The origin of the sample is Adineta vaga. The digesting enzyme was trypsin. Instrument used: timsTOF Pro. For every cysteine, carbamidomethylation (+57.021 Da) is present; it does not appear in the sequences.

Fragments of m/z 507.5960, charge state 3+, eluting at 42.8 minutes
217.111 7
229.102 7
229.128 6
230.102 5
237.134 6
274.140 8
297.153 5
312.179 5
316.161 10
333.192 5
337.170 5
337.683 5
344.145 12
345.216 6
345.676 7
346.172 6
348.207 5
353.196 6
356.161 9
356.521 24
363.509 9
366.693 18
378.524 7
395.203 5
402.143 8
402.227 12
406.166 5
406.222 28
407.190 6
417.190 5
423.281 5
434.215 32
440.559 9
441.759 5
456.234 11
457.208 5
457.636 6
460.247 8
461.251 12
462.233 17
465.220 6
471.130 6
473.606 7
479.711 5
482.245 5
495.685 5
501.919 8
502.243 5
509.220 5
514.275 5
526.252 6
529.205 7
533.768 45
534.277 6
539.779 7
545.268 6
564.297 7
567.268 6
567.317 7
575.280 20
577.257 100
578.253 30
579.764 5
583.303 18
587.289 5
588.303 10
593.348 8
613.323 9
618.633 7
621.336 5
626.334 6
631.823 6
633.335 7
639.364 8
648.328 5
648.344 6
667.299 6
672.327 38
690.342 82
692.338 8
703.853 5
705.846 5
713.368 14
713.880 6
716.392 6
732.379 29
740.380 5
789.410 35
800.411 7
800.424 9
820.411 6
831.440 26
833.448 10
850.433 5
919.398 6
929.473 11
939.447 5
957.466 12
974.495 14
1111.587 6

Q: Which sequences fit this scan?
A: PQAHIGQVLDESAR [very strong]

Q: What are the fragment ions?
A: y2-NH3 229.128, b3 297.153, y3-NH3 316.161, y3 333.192, y6++ 345.676, b7++ 366.693, y7++ 395.203, a4 406.222, b4-NH3 417.190, b4 434.215, y4 462.233, parent-NH3+++ 501.919, y5 577.257, b6-NH3 587.289, y12++ 648.344, y6-H2O 672.327, y6 690.342, y13-NH3++ 703.853, b7 732.379, y7 789.410, b8 831.440, y9-NH3 957.466, y9 974.495

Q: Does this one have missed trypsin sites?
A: No missed cleavages.